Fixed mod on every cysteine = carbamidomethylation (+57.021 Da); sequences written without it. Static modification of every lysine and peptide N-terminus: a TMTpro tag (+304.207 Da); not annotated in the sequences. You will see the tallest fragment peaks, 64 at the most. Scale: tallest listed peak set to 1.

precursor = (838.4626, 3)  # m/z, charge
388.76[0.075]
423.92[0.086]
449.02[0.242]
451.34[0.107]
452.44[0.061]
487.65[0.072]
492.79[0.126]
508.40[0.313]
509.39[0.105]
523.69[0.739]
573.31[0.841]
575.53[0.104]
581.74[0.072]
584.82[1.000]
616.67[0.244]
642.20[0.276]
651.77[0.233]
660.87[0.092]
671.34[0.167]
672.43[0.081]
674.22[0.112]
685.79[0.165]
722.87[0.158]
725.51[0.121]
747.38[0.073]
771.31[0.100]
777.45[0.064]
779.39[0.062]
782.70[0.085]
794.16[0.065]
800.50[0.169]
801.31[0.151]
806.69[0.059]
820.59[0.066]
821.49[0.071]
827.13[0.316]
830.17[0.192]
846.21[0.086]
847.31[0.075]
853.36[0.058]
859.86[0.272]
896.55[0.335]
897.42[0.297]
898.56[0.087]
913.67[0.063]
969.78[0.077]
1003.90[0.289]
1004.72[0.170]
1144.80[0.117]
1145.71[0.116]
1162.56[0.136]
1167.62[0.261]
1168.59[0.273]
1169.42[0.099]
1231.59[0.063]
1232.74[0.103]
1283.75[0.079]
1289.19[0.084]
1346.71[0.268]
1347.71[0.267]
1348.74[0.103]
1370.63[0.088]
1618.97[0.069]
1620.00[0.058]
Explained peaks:
423.92  b5^2+
449.02  y5^2+
451.34  y1
508.40  y2
509.39  y2 iso1
573.31  b8^2+
584.82  y8^2+
616.67  b9^2+
642.20  y9^2+
671.34  y3
672.43  y3 iso1
674.22  b10^2+
685.79  y10^2+
722.87  b11^2+
747.38  b4
800.50  b13-18^2+
896.55  y5
1003.90  b16^2+
1144.80  b8
1167.62  y8
1231.59  b9
1346.71  b10
1347.71  b10 iso1
Best hit: LSELVQAVSDPSSPQYGK 99%
Mods: only the fixed ones
Molecular formula: C99[13C]14H183N23[15N]4O36
Calculated monoisotopic mass: 2512.3670 Da
Intensity explained: 52%
Bonds covered: 10 of 17
Precursor neutral mass: 2512.366 Da

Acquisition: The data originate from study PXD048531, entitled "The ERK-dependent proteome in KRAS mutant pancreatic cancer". Derived from Homo sapiens. The study maps ERK-dependent protein and phosphosite changes in KRAS mutant pancreatic cancer cell lines treated with the selective ERK1/2 inhibitor SCH772984 or DMSO for 1 and 24 h. Each cell line forms one TMTpro 16-plex set (quadruplicates per condition and time), fractionated by high-pH reversed phase and analysed for global proteome and Fe-NTA/TiO2-enriched phosphoproteome. Sample details: material: cultured cells; health: pancreatic ductal adenocarcinoma (KRAS mutant); extract: total peptides (global proteome); multiplexed conditions: SCH772984 1 uM vs vehicle (DMSO), 1 h and 24 h; fraction: 16. Enzyme used for proteolysis: trypsin. Tandem mass spectra were obtained on Orbitrap Fusion Lumos by means of CID fragmentation. Low-resolution MS/MS; allow 0.5 m/z on fragment masses.